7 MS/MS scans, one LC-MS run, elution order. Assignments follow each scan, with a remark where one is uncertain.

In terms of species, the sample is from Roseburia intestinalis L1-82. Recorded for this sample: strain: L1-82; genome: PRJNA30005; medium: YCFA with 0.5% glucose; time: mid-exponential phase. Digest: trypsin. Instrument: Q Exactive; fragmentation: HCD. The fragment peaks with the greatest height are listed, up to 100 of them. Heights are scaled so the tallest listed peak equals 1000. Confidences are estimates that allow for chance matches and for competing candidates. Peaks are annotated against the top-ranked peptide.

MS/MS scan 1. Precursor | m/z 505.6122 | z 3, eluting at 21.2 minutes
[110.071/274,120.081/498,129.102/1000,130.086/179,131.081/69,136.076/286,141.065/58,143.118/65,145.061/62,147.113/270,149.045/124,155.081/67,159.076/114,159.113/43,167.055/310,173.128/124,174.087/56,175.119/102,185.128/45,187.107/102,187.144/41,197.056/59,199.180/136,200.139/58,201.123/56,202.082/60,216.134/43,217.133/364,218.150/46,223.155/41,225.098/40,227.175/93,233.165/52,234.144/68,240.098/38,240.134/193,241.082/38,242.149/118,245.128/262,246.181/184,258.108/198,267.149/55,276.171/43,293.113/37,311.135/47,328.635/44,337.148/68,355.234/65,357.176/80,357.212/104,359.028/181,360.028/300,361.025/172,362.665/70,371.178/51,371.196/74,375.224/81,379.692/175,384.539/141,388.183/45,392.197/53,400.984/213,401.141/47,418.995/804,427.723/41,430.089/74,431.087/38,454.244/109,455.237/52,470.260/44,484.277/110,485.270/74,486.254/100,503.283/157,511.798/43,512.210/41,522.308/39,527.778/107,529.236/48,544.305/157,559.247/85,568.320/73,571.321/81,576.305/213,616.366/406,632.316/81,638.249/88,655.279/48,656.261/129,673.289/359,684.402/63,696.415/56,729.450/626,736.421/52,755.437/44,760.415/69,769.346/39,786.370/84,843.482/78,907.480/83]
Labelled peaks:
- y1, 147.113
- y2, 246.181
- y3, 375.224
- y4, 503.283
- y5, 616.366
- y6, 729.450
- b2, 145.061
- b4, 388.183
- b6, 559.247
- b7, 673.289
- b7^2, 337.148
- b8, 786.370
- y1-H2O, 129.102
- y1-NH3, 130.086
- y3-H2O, 357.212
- y4-H2O, 485.270
- y4-NH3, 486.254
- b7-H2O, 655.279
- b7-NH3, 656.261
- b7-NH3^2, 328.635
- b8-NH3, 769.346
- int LIQ, 355.234
- int QEV, 357.176
- int N[+0.9840]GNN, 401.141
- int IQEV, 470.260
- int LIQE, 484.277
Peptide: GSKN[+0.9840]GNNILIQEVK (prob. 95%)

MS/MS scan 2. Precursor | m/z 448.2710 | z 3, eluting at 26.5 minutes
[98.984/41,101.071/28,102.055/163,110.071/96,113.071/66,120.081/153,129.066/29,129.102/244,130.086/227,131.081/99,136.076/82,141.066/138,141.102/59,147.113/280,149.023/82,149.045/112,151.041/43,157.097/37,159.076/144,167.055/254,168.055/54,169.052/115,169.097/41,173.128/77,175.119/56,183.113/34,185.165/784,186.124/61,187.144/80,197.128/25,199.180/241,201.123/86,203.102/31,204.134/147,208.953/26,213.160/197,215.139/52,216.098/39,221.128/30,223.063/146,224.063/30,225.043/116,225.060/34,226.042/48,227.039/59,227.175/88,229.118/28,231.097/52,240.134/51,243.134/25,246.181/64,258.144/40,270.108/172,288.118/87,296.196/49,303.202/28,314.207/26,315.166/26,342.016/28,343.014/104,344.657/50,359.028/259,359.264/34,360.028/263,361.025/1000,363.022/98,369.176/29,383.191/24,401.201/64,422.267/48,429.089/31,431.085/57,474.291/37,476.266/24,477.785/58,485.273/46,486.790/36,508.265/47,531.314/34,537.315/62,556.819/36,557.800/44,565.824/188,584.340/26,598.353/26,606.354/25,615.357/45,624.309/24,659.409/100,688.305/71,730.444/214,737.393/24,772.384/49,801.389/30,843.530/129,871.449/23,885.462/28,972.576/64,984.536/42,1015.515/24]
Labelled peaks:
- y1, 147.113
- y2, 246.181
- y3, 359.264
- y4, 474.291
- y5, 659.409
- y6, 730.444
- y7, 843.530
- y7^2, 422.267
- y8, 972.576
- y8^2, 486.790
- y9^2, 537.315
- y10^2, 565.824
- y11^2, 615.357
- b2, 213.160
- b9, 984.536
- y1-H2O, 129.102
- y1-NH3, 130.086
- y8-H2O^2, 477.785
- y10-H2O^2, 556.819
- y11-H2O^2, 606.354
- a2, 185.165
- int VGT-H2O, 240.134
- int VGT, 258.144
- int GTE-H2O, 270.108
- int GTE, 288.118
- int GTEL, 401.201
- int LAK[+57.0215]D, 485.273
- immonium E, 102.055
Peptide: IVGTELAK[+57.0215]DIVK (prob. 65%); IVGTELAKD[+57.0215]IVK (prob. 5%)
The site of the modification is ambiguous.

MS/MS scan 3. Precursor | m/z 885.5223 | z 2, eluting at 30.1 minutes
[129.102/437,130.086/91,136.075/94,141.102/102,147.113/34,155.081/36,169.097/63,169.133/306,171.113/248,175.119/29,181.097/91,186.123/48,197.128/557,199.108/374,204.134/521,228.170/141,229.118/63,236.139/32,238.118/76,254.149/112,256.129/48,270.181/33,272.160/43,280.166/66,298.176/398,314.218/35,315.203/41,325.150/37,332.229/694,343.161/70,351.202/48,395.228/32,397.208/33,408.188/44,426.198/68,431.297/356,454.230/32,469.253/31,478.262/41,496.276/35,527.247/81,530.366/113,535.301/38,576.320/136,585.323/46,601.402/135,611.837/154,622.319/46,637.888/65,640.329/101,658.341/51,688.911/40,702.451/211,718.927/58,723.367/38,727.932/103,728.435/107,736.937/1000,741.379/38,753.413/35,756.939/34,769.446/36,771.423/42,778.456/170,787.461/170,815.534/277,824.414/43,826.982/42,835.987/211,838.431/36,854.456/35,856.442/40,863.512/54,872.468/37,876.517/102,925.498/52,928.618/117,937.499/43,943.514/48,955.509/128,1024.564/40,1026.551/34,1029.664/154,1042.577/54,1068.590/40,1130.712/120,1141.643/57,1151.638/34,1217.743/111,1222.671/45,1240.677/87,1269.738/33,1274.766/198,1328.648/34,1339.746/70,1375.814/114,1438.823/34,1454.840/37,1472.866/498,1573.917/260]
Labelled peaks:
- y1, 147.113
- y2, 332.229
- y3, 431.297
- y4, 530.366
- y5, 601.402
- y6, 702.451
- y7, 815.534
- y8, 928.618
- y9, 1029.664
- y10, 1130.712
- y11, 1217.743
- y12, 1274.766
- y12^2, 637.888
- y13, 1375.814
- y14, 1472.866
- y14^2, 736.937
- y15, 1573.917
- y15^2, 787.461
- y16^2, 835.987
- b2, 197.128
- b3, 298.176
- b4, 395.228
- b5, 496.276
- b7, 640.329
- b8, 741.379
- b10, 955.509
- b11, 1068.590
- b13, 1240.677
- b14, 1339.746
- b15, 1438.823
- y1-H2O, 129.102
- y1-NH3, 130.086
- y2-H2O, 314.218
- y2-NH3, 315.203
- y14-H2O^2, 727.932
- y15-H2O^2, 778.456
- y16-H2O^2, 826.982
- b3-H2O, 280.166
- b5-H2O, 478.262
- b7-H2O, 622.319
- b8-H2O, 723.367
- b9-H2O, 824.414
- b10-H2O, 937.499
- b12-H2O, 1151.638
- b13-H2O, 1222.671
- a2, 169.133
- a3, 270.181
- precursor-H2O^2, 876.517
- int AV, 171.113
- int PT-H2O, 181.097
- int PT, 199.108
- int PTG-H2O, 238.118
- int TAV-H2O, 254.149
- int PTG, 256.129
- int TAV, 272.160
- int PTGS, 343.161
- int PTPT, 397.208
- int PTPTG, 454.230
- y14-H2O^2 13C, 728.435
Peptide: VPTPTGSTTILTAVVK[+57.0215]K (prob. 70%); VPTPTGSTTILTAVVKK[+57.0215] (prob. 5%)
The site of the modification is ambiguous.

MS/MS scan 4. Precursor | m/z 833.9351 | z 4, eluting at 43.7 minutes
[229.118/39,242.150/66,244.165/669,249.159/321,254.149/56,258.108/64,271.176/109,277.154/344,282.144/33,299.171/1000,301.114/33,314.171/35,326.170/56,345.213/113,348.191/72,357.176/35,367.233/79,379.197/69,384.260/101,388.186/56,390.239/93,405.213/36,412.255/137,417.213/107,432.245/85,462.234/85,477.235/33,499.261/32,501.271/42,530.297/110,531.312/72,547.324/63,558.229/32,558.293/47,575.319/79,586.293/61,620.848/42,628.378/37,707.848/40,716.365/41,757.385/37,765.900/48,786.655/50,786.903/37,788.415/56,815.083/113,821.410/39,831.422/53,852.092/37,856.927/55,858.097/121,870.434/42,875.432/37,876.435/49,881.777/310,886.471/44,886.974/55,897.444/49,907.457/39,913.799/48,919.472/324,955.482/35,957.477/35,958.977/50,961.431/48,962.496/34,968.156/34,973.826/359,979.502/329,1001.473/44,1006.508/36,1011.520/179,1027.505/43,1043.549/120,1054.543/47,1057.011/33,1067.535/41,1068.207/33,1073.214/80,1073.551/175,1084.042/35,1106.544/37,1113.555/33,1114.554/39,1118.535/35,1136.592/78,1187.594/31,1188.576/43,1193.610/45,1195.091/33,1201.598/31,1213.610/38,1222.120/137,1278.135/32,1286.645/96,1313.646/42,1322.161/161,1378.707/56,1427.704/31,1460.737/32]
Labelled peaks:
- y2, 244.165
- y3, 345.213
- y4, 432.245
- y5, 531.312
- y7, 788.415
- y12^2, 716.365
- y13^2, 765.900
- y15^2, 886.471
- y17^2, 979.502
- y18^2, 1043.549
- y19^2, 1136.592
- y20^2, 1193.610
- y21^2, 1222.120
- y21^3, 815.083
- y22^2, 1286.645
- y22^3, 858.097
- y23^2, 1322.161
- y23^3, 881.777
- y24^2, 1378.707
- y24^3, 919.472
- y25^3, 973.826
- y26^3, 1011.520
- y28^3, 1073.214
- b3, 299.171
- b4, 412.255
- b5, 575.319
- y12-NH3^2, 707.848
- y13-NH3^2, 757.385
- y22-NH3^2, 1278.135
- y23-NH3^2, 1313.646
- b3-NH3, 282.144
- b5-NH3, 558.293
- b21-H2O^2, 1213.610
- a3, 271.176
- a4, 384.260
- a5, 547.324
- int EV, 229.118
- int QL, 242.150
- int LY-CO, 249.159
- int EQ, 258.108
- int LY, 277.154
- int EGN, 301.114
- int LAE, 314.171
- int YLA, 348.191
- int VQE, 357.176
- int LYL, 390.239
- int QLY, 405.213
- int GQLY, 462.234
- int YLAE, 477.235
- y15^2 13C, 886.974
- y28^3 13C, 1073.551
Peptide: LGQLYLAEGNWKGEQIVSRDWVQEVSTPK at M+2 (prob. 99%)

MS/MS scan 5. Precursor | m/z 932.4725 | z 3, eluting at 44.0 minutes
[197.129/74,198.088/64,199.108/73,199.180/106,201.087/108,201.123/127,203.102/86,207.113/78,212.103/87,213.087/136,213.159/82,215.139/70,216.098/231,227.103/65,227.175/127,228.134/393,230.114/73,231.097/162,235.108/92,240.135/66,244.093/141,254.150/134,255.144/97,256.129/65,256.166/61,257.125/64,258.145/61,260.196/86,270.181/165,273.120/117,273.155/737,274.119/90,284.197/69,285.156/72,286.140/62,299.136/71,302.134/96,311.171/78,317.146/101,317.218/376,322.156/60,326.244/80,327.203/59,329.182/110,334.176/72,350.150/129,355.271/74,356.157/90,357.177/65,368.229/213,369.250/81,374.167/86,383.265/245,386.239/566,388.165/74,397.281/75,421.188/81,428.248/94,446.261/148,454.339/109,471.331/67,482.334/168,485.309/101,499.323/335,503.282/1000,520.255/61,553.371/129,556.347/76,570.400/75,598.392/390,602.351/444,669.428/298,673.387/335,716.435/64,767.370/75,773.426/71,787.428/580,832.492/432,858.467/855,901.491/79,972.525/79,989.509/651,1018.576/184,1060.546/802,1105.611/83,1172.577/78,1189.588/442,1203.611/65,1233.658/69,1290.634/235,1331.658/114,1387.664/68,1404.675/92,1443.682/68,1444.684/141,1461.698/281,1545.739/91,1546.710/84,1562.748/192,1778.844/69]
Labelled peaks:
- y2, 260.196
- y3, 317.218
- y4, 446.261
- y5, 503.282
- y6, 602.351
- y7, 673.387
- y8, 787.428
- y9, 858.467
- y10, 989.509
- y11, 1060.546
- y12, 1189.588
- y13, 1290.634
- y14, 1404.675
- y15, 1461.698
- y16, 1562.748
- b2, 273.155
- b3, 386.239
- b4, 499.323
- b5, 598.392
- b6, 669.428
- b7, 832.492
- b8, 1018.576
- b9, 1105.611
- b10, 1233.658
- y4-H2O, 428.248
- y14-NH3, 1387.664
- y15-H2O, 1443.682
- y15-NH3, 1444.684
- b2-H2O, 255.144
- b2-NH3, 256.129
- b3-H2O, 368.229
- a4, 471.331
- a5, 570.400
- int SQ-H2O, 198.088
- int II-CO, 199.180
- int EA, 201.087
- int TE-CO, 203.102
- int AY-CO, 207.113
- int QT-H2O, 212.103
- int TE-H2O, 213.087
- int IV, 213.159
- int SQ, 216.098
- int II, 227.175
- int AVG, 228.134
- int QT, 230.114
- int TE, 231.097
- int AY, 235.108
- int GEG, 244.093
- int ANA, 257.125
- int TGN, 273.120
- int WS, 274.119
- int IVA, 284.197
- int NAV, 285.156
- int VGE, 286.140
- int SQT-H2O, 299.136
- int TEA, 302.134
- int SQT, 317.146
- int YW-CO, 322.156
- int IIV, 326.244
- int VAY, 334.176
- int YW, 350.150
- int KII, 355.271
- int AVGE, 357.177
- int SQTG, 374.167
- int AMAN, 388.165
- int IIVA, 397.281
- int AYW, 421.188
- int KIIV, 454.339
- int VAYW, 520.255
Peptide: [+57.0215]-SKIIVAYWSQTGNTEAMANAVGEGIK (prob. 60%); SK[+57.0215]IIVAYWSQTGNTEAMANAVGEGIK (prob. 15%)
The site of the modification is ambiguous.

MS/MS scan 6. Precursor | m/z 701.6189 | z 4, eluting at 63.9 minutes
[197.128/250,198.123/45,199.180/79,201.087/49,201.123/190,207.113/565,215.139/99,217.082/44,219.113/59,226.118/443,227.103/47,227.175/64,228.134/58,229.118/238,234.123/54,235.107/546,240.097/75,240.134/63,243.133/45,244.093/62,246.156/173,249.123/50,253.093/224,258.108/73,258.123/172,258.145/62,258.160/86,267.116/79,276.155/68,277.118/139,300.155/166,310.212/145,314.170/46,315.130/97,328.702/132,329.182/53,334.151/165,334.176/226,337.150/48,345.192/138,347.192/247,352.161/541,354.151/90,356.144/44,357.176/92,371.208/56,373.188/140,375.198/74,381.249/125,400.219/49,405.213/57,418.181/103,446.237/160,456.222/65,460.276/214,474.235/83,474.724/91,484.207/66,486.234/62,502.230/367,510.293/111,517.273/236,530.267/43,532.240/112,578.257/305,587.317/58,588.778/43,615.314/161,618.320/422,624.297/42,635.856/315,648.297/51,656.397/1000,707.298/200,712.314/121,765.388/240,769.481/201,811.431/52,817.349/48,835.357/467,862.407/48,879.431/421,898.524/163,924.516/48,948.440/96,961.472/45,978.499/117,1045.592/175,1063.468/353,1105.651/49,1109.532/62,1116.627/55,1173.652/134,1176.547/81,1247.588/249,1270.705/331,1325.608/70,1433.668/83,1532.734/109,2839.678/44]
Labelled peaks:
- y2, 276.155
- y3, 347.192
- y4, 460.276
- y6, 656.397
- y6^2, 328.702
- y7, 769.481
- y8, 898.524
- y9, 1045.592
- y10, 1116.627
- y11, 1173.652
- y12, 1270.705
- y12^2, 635.856
- b2, 253.093
- b3, 352.161
- b5, 578.257
- b6, 707.298
- b6^2, 354.151
- b7, 835.357
- b7^2, 418.181
- b8, 948.440
- b8^2, 474.724
- b9, 1063.468
- b9^2, 532.240
- b10, 1176.547
- b10^2, 588.778
- b11, 1247.588
- b11^2, 624.297
- b12, 1433.668
- b13, 1532.734
- b16^2, 879.431
- y2-H2O, 258.145
- y3-H2O, 329.182
- b3-H2O, 334.151
- b7-H2O, 817.349
- int VP, 197.128
- int AE, 201.087
- int ID-CO, 201.123
- int EI-CO, 215.139
- int AF, 219.113
- int PGA, 226.118
- int PE, 227.103
- int ID, 229.118
- int EQ-H2O, 240.097
- int EI, 243.133
- int FE-CO, 249.123
- int EQ, 258.108
- int AW, 258.123
- int FE, 277.118
- int DLA, 300.155
- int IPV, 310.212
- int IAE, 314.170
- int PEE, 356.144
- int QID, 357.176
- int LAW, 371.208
- int PGAF, 373.188
- int PVIA, 381.249
- int DLAW, 486.234
- int PGAFE, 502.230
- int PVIAE, 510.293
- int PGAFEI, 615.314
- int PEEQID, 712.314
Peptide: HDVPEEQIDLAWVPGAFEIPVIAEK at M+1 (prob. 99%)

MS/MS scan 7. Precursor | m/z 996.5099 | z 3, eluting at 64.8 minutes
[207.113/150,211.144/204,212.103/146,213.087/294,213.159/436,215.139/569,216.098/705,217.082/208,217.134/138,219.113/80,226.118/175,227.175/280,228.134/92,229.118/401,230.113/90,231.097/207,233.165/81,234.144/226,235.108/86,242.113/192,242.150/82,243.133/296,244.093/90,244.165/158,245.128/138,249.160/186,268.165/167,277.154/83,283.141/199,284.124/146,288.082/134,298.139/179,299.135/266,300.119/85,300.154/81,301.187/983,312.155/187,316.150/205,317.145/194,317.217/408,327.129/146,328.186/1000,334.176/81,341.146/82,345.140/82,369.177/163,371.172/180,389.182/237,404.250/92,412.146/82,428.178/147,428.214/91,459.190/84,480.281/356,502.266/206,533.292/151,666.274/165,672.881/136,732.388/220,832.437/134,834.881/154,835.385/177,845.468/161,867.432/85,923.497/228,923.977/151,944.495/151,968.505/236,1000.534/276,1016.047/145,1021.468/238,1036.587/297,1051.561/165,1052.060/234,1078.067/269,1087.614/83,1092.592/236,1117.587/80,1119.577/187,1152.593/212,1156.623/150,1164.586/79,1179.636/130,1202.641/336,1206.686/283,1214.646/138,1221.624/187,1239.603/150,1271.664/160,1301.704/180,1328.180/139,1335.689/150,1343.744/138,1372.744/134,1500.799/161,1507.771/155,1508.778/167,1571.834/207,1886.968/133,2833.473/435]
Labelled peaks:
- y2, 234.144
- y4, 404.250
- y5, 533.292
- y7, 732.388
- y8, 845.468
- y10, 1087.614
- y11, 1202.641
- y12, 1301.704
- y13, 1372.744
- y14, 1500.799
- y15, 1571.834
- y18, 1886.968
- y19^2, 1000.534
- y21^2, 1092.592
- y23^2, 1156.623
- y26^2, 1335.689
- b2, 216.098
- b3, 317.145
- b3-H2O, 299.135
- b3-NH3, 300.119
- b4-H2O, 428.178
- int N[+0.9840]GA, 244.093
- int LSD-H2O, 298.139
- int DIA, 300.154
- int LSD, 316.150
- int NTE-H2O, 327.129
- int NTE, 345.140
- int DIAQ, 428.214
Peptide: TNTENN[+0.9840]GAAILSDIAQAVDNKLAQEGISK at M+1 (prob. 70%); TNTEN[+0.9840]NGAAILSDIAQAVDNKLAQEGISK at M+1 (prob. 10%); TNTENNGAAILSDIAQAVDNKLAQEGISK at M+2 (prob. 5%)
Either deamidation, or the instrument picked a heavier isotope.